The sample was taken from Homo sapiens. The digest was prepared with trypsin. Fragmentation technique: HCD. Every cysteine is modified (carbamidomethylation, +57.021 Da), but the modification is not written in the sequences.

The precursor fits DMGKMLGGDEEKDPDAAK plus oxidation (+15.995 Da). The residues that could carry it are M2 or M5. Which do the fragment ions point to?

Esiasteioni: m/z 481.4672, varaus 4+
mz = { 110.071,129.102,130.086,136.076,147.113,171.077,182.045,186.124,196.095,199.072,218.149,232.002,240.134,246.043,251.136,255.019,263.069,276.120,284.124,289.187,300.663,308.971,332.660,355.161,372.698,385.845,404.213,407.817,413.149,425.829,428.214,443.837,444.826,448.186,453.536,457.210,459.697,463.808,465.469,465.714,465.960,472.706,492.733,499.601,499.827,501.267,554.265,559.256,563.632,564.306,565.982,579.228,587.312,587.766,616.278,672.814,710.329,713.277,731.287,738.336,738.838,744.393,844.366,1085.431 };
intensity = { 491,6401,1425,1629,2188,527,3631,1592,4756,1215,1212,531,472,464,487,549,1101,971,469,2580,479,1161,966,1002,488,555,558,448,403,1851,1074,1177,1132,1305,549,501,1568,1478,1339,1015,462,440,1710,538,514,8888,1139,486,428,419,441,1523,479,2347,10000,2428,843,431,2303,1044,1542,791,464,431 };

The answer is M2, corresponding to DM[Oxidation]GKMLGGDEEKDPDAAK. b2 at 263.069, b4 at 448.186 and y16(3+) at 554.265 will fit M2 but will not fit M5.

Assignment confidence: 0.99
Peak labels: 129.102 y1-H2O, 130.086 y1-NH3, 147.113 y1, 186.124 internal-GK, 199.072 b2-CH4SO, 218.149 y2, 251.136 y5(2+), 263.069 b2, 284.124 internal-PDA, 289.187 y3, 355.161 internal-PDAA, 372.698 y7(2+), 404.213 y4, 428.214 y8-H2O(2+), 448.186 b4, 465.469 parent-CH4SO(4+), 492.733 y9-H2O(2+), 501.267 y5, 554.265 y16(3+), 559.256 y10(2+), 579.228 b5, 587.766 y11(2+), 616.278 y12(2+), 672.814 y13(2+), 738.336 y14(2+), 738.838 y14(2+)+i, 744.393 y7